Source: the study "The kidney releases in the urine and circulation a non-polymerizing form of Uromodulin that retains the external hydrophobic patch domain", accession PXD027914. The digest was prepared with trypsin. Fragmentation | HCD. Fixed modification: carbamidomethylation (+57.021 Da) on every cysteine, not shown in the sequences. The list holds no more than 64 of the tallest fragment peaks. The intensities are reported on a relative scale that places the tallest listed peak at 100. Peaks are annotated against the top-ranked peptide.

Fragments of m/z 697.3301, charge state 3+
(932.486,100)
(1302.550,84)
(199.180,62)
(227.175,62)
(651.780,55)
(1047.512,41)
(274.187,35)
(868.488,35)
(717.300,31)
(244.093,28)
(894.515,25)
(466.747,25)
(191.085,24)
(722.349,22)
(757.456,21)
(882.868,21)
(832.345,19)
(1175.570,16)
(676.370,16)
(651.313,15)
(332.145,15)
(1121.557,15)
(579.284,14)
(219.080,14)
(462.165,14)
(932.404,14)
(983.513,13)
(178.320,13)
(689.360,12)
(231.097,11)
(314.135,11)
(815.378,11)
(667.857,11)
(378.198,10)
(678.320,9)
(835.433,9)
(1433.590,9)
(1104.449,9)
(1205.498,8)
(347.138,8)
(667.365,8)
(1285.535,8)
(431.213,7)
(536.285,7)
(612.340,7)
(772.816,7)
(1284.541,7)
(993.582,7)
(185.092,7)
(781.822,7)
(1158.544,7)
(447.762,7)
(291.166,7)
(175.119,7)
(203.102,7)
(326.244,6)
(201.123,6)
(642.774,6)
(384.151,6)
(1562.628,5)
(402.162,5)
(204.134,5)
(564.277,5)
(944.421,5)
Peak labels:
internal TT-H2O 185.092
a2 199.180
internal VT 201.123
internal TT 203.102
y2 204.134
b2 227.175
internal TE 231.097
y3 291.166
internal TTE-H2O 314.135
b3 326.244
internal TTE 332.145
y4 378.198
internal VTTE 431.213
y5 564.277
y11-H2O++ 642.774
y11++ 651.780
y6 678.320
y12++ 717.300
y13-H2O++ 772.816
y13++ 781.822
y7 815.378
y14++ 832.345
y15++ 882.868
y16++ 932.404
y8 944.421
y9 1104.449
y10 1205.498
y11-H2O 1284.541
y11-NH3 1285.535
y11 1302.550
y12 1433.590
y13 1562.628
Putative peptide: LLVTTEMPTCEHNWSSGK (99%)
Modifications: only the fixed ones
Molecular formula: C89H140N24O30S2
Theoretical neutral mass: 2088.9609 Da
Error: +3.6 ppm
Explained intensity: 48%
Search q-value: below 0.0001
Precursor neutral mass: 2088.968 Da
Likely also present: SMQDPLADM(ox)LTR [z=2] - y1 175.119, b2 219.080, b3 347.138, b4 462.165, y4 536.285, y5 651.313, y6 722.349, y7 835.433, y8 932.486, y9 1047.512, y10 1175.570